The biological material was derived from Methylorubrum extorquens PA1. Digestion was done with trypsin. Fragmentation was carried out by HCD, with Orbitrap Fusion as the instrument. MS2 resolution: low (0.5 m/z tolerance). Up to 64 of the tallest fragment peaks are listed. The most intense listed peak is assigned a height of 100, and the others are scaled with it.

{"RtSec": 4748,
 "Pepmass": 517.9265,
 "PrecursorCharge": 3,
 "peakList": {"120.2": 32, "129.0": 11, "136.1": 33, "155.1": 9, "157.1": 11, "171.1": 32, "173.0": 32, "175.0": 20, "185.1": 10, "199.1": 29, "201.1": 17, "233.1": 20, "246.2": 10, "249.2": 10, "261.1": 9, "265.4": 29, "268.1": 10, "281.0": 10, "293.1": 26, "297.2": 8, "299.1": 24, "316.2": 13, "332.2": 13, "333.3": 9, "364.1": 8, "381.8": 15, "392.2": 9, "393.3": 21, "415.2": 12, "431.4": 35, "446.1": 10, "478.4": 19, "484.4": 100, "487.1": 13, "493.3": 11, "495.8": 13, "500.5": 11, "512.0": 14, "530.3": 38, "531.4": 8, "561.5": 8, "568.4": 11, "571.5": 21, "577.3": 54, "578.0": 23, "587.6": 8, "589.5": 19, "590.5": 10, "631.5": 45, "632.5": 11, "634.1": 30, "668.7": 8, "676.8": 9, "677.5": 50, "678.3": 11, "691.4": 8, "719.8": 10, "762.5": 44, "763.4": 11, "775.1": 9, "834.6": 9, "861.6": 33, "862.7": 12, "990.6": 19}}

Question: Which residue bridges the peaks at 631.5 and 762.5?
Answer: The distance between the peaks is 131.0, which fits the residue mass of methionine (M), 131.0.

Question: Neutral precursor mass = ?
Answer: Multiplying (m/z − 1.00728) by 3 gives a neutral mass of 1550.758 Da.

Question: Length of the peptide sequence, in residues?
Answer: A total of 13 residues.

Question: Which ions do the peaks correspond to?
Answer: y(1) +R (175.0), y(2) +A (246.2), y(3) +F (393.3), y(4) +H (530.3), y(5) +T (631.5), y(6) +M (762.5), y(6)^2 (381.8), y(7) +V (861.6), y(7)^2 (431.4), y(8) +E (990.6), y(8)^2 (495.8), y(9)^2 +Y (577.3), y(10)^2 +L (634.1), y(11)^2 +S (677.5), y(12)^3 +P (484.4), b(2) +TP (199.1), b(6) (691.4), y(1)-H2O (157.1), b(3)-H2O (268.1), b(10)-H2O^2 (571.5), a(2) (171.1), imm(F) (120.2), imm(Y) (136.1), y(4) M+1 (531.4), y(5) M+1 (632.5), y(6) M+1 (763.4), y(7) M+1 (862.7)

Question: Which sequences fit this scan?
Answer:
  TPSLYEVMTHFAR: confident, 99%